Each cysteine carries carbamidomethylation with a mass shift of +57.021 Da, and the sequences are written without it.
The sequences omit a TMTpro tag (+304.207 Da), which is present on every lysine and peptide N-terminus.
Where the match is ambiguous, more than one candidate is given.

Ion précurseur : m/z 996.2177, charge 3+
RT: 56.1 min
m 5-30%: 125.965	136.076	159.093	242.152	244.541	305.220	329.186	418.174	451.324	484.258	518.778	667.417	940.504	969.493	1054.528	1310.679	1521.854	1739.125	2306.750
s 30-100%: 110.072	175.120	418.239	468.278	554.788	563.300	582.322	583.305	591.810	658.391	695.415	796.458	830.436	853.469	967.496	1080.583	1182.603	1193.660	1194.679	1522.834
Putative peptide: YNLTGSNAGLAVSLQLLHGDIEQIR [99%]
Explained intensity: 63%; Measured neutral mass: 2985.631 Da; Residues the ladder does not order: A8-G9, L10-V12, S13-Q15, G19-D20, I21-I24
Fragment annotation:
- y1, 175.12
- y5, 658.39
- y7, 830.44
- y8, 967.50
- y8^2, 484.26
- y9, 1080.58
- y10, 1193.66
- y13, 1521.85
- b1, 468.28
- b2, 582.32
- b3, 695.42
- b4, 796.46
- b5, 853.47
- b6, 940.50
- b7, 1054.53
- b9, 1182.60
- a3, 667.42
- int LQ, 242.15
- immonium H, 110.07
- immonium Y, 136.08

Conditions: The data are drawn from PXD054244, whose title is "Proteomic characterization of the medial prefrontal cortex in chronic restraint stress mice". Origin (species): Mus musculus. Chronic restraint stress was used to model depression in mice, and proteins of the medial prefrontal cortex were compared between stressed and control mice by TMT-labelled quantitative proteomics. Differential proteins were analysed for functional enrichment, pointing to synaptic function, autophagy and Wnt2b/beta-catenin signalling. Recorded for this sample: material: medial prefrontal cortex. enzyme=trypsin. What were the spectra measured on? Orbitrap Fusion Lumos.